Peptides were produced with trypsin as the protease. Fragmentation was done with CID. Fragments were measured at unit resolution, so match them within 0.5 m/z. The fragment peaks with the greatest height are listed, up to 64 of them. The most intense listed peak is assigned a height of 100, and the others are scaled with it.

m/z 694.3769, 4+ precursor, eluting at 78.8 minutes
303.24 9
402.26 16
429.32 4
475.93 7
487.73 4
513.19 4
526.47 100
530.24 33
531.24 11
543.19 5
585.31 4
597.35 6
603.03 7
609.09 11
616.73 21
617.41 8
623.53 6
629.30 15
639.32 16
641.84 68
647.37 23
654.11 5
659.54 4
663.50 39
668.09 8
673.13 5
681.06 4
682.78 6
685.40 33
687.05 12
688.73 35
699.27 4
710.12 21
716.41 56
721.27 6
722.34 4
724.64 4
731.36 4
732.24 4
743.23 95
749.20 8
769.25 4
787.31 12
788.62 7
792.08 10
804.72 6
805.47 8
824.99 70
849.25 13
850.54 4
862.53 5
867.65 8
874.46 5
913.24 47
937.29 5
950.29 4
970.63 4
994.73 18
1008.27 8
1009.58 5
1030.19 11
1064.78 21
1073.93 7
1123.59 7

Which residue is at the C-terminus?
It is arginine (R).

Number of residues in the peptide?
It contains 21 residues.

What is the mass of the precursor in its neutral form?
By the relation M = (m/z − 1.00728) × 4, M is 2773.478 Da.

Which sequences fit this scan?
[TMT6plex]-AQPAPK[TMT6plex]PEPSFSEYASVQVQR
Assignment confidence: 99%

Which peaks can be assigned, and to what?
303.24	y_2 +QR
402.26	y_3 +V
530.24	y_4 +Q
629.30	y_5 +V
716.41	y_6 +S
787.31	y_7 +A
749.20	y_13(2+)
862.53	y_15(2+) +PE
429.32	b_2 +[TMT6plex]-AQ
597.35	b_4 +PA
526.47	b_6(2+) +PK[TMT6plex]
639.32	b_8(2+) +PE
731.36	b_10(2+) +PS
913.24	b_13(2+) +FSE
994.73	b_14(2+) +Y
1030.19	b_15(2+) +A
1064.78	b_16-H2O(2+)
531.24	y_4+i

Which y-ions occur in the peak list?
y2, y3, y4, y5, y6, y7, y13 and y15.

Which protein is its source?
Tyrosine-protein phosphatase non-receptor type substrate 1 (Sirpa, P97797), residues 492 to 512 (other genes whose proteins hold it: 1).

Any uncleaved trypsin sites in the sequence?
No missed cleavages.

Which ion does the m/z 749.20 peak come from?
The signal at m/z 749.20 is annotated y_13(2+): the last 13 residues (PSFSEYASVQVQR), charge 2+.